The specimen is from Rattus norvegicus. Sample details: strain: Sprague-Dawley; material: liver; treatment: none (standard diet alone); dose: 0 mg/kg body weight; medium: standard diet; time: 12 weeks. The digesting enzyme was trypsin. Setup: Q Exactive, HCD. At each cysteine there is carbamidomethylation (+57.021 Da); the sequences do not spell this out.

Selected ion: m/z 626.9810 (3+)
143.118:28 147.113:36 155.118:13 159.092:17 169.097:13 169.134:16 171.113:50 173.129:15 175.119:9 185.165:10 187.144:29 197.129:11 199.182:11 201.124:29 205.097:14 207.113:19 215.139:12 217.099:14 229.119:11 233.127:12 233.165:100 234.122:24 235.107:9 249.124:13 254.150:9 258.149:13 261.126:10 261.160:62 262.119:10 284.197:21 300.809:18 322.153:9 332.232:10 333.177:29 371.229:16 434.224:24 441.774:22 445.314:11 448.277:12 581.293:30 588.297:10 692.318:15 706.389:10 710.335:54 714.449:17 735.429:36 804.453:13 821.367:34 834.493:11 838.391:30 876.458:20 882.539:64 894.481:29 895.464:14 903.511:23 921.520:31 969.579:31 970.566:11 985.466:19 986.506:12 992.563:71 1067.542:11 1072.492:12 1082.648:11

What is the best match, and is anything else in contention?
FGLKPYTSFQEFTGEK
Confidence in the match: 99%

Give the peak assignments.
147.113 y1+; 205.097 b2+; 333.177 y3+; 434.224 y4+; 581.293 y5+; 692.318 y6-H2O+; 706.389 b6+; 710.335 y6+; 821.367 y7-NH3+; 838.391 y7+; 876.458 b8-H2O+; 894.481 b8+; 985.466 y8+; 1072.492 y9+

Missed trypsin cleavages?
Missed cleavages: none.

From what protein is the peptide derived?
Prostaglandin G/H synthase 1 (Ptgs1, Q63921), residues 472 to 487.

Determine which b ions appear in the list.
b2, b6 and b8.